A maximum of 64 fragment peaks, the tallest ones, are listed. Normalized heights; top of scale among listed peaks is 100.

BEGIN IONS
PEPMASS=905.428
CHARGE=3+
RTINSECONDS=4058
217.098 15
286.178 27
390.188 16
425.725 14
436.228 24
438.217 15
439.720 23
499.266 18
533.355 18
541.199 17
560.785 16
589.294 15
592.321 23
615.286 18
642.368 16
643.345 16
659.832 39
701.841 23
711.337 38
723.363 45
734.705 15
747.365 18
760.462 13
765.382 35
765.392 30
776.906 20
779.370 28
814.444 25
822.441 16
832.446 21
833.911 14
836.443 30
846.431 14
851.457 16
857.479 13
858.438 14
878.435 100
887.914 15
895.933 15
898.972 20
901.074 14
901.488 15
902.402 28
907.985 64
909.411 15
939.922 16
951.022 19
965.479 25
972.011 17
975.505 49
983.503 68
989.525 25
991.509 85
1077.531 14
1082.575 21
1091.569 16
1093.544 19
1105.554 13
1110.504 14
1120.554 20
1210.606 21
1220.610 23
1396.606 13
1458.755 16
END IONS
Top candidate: YLINAQMENGDFPQQEIMGVFNR
Chance of being right: 90%
Modified residues: none; Formula: C119H180N32O37S2; Bonds covered: 7 of 22; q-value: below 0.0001; Order not shown by the fragments: Y1-F12, P13-Q14, G19-V20, F21-R23
Annotation:
| m/z | ion |
|---|---|
| 436.228 | y3 |
| 592.321 | y5 |
| 659.832 | y11++ |
| 723.363 | y6 |
| 836.443 | y7 |
| 965.479 | y8 |
| 1093.544 | y9 |
| 1396.606 | b12 |

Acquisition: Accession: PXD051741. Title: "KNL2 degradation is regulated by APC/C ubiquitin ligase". Sample: Arabidopsis thaliana. Sample details: extract: IgG bead affinity purification, in-gel tryptic digest. Digested with trypsin. Mass spectrometer used: maXis.